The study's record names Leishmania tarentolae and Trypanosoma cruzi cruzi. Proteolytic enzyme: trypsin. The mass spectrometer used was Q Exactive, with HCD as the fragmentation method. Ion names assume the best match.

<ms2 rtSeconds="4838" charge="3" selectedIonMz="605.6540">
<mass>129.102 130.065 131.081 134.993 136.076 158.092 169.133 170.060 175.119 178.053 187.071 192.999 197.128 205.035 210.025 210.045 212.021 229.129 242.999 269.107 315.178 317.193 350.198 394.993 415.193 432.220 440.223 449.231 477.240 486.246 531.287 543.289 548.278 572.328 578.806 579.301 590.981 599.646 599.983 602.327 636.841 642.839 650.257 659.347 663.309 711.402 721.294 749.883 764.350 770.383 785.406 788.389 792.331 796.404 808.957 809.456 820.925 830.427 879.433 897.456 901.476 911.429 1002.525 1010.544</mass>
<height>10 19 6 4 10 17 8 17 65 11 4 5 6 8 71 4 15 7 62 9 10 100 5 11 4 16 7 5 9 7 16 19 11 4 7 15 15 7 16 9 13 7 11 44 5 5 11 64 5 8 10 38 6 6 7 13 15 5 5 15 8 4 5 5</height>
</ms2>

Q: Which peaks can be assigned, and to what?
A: 175.119 is y1; 317.193 is y3; 432.220 is y4; 531.287 is y5; 602.327 is y6; 659.347 is y7; 788.389 is y8; 901.476 is y9; 1002.525 is y10; 636.841 is y12++; 315.178 is b3; 158.092 is b3++; 543.289 is b5; 350.198 is b6++; 578.806 is b10++; 642.839 is b12++; 749.883 is b14++; 785.406 is b15++; 820.925 is b16++; 229.129 is y2-NH3; 415.193 is y4-NH3; 770.383 is y8-H2O; 796.404 is b7-NH3; 897.456 is b8-NH3; 449.231 is b8-NH3++; 1010.544 is b9-NH3; 131.081 is a2; 599.646 is precursor-H2O+++; 599.983 is precursor-NH3+++; 187.071 is int. EG

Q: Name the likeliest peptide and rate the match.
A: GTRIDRNTLEGAVDAAR
Confidence: 0.99
Next best: none